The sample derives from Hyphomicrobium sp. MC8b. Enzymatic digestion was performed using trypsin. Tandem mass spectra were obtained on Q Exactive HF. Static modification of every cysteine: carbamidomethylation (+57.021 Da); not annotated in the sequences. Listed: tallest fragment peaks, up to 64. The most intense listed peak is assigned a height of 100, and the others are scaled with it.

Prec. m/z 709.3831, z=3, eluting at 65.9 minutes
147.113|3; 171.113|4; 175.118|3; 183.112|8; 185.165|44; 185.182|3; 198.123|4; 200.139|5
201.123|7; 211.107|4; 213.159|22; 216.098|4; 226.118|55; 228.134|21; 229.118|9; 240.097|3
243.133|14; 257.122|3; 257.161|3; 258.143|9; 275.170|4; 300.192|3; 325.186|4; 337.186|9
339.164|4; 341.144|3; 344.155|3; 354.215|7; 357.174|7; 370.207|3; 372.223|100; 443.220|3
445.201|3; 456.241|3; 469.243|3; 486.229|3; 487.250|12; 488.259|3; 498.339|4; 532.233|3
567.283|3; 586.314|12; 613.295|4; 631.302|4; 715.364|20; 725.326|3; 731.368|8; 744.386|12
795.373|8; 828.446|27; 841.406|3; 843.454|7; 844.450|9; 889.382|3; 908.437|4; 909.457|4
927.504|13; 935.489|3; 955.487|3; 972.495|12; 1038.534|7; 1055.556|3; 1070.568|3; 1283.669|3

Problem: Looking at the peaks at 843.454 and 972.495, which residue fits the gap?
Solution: They sit 129.041 apart, and that matches glutamate (E) (residue mass 129.043).

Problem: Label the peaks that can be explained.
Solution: 147.11 -> y1, 275.17 -> y2, 372.22 -> y3, 487.25 -> y4, 586.31 -> y5, 715.36 -> y6, 828.45 -> y7, 927.50 -> y8, 1283.67 -> y11, 213.16 -> b2, 300.19 -> b3, 744.39 -> b7, 843.45 -> b8, 972.50 -> b9, 257.16 -> y2-H2O, 258.14 -> y2-NH3, 354.22 -> y3-H2O, 469.24 -> y4-H2O, 1038.53 -> y9-NH3, 185.17 -> a2, 198.12 -> PQ-CO internal, 200.14 -> QV-CO internal, 201.12 -> VE-CO internal, 211.11 -> VE-H2O internal, 216.10 -> SQ internal, 226.12 -> PQ internal, 228.13 -> QV internal, 229.12 -> VE internal, 243.13 -> LE internal, 257.12 -> QQ internal, 339.16 -> QVE-H2O internal, 341.14 -> DPQ internal, 344.16 -> SQQ internal, 357.17 -> QVE internal, 443.22 -> SQQV internal, 445.20 -> TSQQ internal, 456.24 -> QVEV internal

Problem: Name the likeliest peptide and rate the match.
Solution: IVSTSQQVEVQVLEVDPQK 0.99

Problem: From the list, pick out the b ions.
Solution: b2, b3, b7, b8 and b9.